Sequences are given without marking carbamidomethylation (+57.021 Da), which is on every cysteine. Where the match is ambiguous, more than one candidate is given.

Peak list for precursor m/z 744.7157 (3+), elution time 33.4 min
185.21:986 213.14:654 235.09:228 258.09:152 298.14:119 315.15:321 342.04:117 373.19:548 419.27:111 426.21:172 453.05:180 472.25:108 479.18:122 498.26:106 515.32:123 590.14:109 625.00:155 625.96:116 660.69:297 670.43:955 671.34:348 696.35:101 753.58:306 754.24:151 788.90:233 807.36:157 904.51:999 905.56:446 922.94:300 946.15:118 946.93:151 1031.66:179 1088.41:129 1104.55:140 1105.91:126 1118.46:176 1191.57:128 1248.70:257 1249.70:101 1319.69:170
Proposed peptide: LVEGEQADAAGSSLPHPTVPTR
Assignment confidence: 99%
Other candidates: nothing close
Molecular formula: C95H154N28O34 | Precursor error: +3.2 ppm | Share of listed intensity explained: 72% | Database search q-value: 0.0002 | Residues whose order the peaks leave open: L1-V2, G4-Q6, S13-L14, P17-T18, P20-R22
Fragment assignments:
185.21 986 a2
213.14 654 b2
235.09 228 ?
258.09 152 y2-H2O
298.14 119 ?
315.15 321 ?
342.04 117 b3
373.19 548 y3
419.27 111 ?
426.21 172 ?
453.05 180 ?
472.25 108 y4
479.18 122 ?
498.26 106 ?
515.32 123 ?
590.14 109 ?
625.00 155 y12++
625.96 116 ?
660.69 297 y13++
670.43 955 y6
671.34 348 y6 iso1
696.35 101 y14++
753.58 306 y15++
754.24 151 ?
788.90 233 y16++
807.36 157 y7
904.51 999 y8
905.56 446 y8 iso1
922.94 300 ?
946.15 118 y19++
946.93 151 ?
1031.66 179 ?
1088.41 129 ?
1104.55 140 y10
1105.91 126 ?
1118.46 176 ?
1191.57 128 y11
1248.70 257 y12
1249.70 101 y12 iso1
1319.69 170 y13

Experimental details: Species of origin: Sus scrofa domesticus. Sample conditions: strain: Yorkshire; material: seminal plasma extracellular vesicles; extract: ultracentrifugation-isolated vesicles, urea lysis, FASP trypsin digest. The proteins had been digested by trypsin. Recorded with HCD fragmentation (instrument: Orbitrap Fusion). Fragment tolerance: 0.5 m/z.